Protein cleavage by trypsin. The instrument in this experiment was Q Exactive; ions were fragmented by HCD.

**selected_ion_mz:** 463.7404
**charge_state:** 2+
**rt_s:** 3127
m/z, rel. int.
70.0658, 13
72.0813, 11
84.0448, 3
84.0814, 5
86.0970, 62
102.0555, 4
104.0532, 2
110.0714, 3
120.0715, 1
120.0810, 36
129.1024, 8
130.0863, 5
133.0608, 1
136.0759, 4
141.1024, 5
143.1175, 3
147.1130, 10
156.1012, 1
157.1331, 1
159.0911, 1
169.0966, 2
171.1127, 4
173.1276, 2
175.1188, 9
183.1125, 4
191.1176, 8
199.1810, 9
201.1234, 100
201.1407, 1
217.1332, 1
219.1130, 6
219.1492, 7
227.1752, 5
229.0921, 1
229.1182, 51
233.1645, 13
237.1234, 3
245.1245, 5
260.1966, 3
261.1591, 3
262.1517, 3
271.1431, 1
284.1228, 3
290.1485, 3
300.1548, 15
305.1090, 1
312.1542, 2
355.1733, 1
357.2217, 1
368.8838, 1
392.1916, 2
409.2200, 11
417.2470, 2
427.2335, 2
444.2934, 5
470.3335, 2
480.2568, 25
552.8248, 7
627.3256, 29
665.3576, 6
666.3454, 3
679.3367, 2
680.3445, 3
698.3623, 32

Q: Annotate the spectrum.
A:
- 86.0970: L/I immonium
- 120.0810: F immonium
- 175.1188: y1
- 191.1176: int. AF-28
- 201.1234: a2
- 219.1130: int. AF
- 229.1182: b2
- 245.1245: y2-17
- 262.1517: y2
- 290.1485: int. AFA
- 300.1548: b3
- 392.1916: y3-17
- 409.2200: y3
- 480.2568: y4
- 627.3256: y5
- 698.3623: y6

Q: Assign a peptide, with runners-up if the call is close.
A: DLAFAFSR
Estimated confidence: 99%

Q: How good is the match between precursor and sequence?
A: With a calculated m/z of 463.7402, the error comes to +0.5 ppm.